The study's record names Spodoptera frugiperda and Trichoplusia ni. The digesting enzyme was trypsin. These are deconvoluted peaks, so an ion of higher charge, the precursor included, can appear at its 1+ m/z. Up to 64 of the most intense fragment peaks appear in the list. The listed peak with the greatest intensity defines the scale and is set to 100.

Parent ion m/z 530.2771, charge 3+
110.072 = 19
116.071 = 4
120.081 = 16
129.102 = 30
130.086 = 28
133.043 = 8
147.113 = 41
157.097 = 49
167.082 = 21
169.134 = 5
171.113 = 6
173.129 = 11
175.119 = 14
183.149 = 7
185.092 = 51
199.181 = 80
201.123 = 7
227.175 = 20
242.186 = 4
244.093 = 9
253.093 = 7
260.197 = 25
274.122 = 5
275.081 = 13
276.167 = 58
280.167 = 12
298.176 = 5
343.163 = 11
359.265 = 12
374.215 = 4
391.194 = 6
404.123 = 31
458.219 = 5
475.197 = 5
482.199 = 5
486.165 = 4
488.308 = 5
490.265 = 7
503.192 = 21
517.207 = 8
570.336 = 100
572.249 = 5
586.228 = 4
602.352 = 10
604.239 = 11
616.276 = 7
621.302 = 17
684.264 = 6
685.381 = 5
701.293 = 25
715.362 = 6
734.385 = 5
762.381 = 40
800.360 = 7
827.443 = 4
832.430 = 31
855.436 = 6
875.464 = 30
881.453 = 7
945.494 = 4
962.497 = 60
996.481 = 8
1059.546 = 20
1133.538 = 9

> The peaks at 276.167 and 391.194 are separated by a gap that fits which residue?
Spacing 115.027 -> aspartate (D), residue mass 115.027.

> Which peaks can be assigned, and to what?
[(175.12, "y1"), (276.17, "y2"), (391.19, "y3"), (490.27, "y4"), (621.30, "y5"), (734.39, "y6"), (881.45, "y7"), (996.48, "y8"), (1133.54, "y9"), (227.18, "b2"), (855.44, "b7"), (199.18, "a2"), (827.44, "a7"), (482.20, "internal TQHD"), (110.07, "imm. H"), (120.08, "imm. F")]

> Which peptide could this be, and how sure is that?
LLTQHDFIMVDTR - 0.99

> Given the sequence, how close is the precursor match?
Error in ppm: +1.0 (calculated m/z 530.2766).

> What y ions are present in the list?
y1, y2, y3, y4, y5, y6, y7, y8 and y9.